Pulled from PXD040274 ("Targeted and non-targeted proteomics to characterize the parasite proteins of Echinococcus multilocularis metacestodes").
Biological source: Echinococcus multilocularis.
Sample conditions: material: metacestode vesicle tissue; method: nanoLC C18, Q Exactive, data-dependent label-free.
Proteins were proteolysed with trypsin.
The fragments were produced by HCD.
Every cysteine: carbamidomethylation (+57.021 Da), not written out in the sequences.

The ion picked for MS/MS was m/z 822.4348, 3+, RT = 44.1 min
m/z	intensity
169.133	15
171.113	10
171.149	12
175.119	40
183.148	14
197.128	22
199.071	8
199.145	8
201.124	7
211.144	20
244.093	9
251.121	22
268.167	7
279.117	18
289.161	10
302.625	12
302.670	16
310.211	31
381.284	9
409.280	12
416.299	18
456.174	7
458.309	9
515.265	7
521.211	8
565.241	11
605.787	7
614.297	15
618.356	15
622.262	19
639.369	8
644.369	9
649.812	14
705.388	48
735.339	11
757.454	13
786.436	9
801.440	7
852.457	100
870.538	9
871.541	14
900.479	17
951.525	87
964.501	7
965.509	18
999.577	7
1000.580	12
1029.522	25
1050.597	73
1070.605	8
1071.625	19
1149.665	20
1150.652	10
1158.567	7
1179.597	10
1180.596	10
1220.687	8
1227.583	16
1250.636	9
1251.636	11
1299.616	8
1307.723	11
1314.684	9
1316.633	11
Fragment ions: y1 +R (175.119), y3 +IK (416.299), y5 +SD (618.356), y6 +S (705.388), y7 +F (852.457), y8 +V (951.525), y9 +V (1050.597), y10 +V (1149.665), y11 +A (1220.687), y12 +S (1307.723), b2 +VP (197.128), b3 +L (310.211), b4 +V (409.280), b6 +TE (639.369), b7 +F (786.436), b8 +N (900.479), b9 +E (1029.522), b10 +E (1158.567), b12 +SA (1316.633), b11-H2O (1227.583), b12-NH3 (1299.616), a2 (169.133), a4 (381.284), internal VV-CO (171.149), internal PL-CO (183.148), internal VV (199.145), internal VT (201.124), internal PL (211.144), internal NE (244.093)
Best candidate: VPLVTEFNEESAVVVFSSDIKR (confidence 0.95)
Modifications: none
Formula: C111H177N27O36
Precursor error: -1.0 ppm
Bonds covered: 17 of 21
Protein's organism: Echinococcus multilocularis
Apparently also in the isolation window: GIGTNEAEIIEILGGR (2+), giving b2 (171.113), y3 (289.161), y6 (644.369), y7 (757.454), y8 (870.538), y9 (999.577)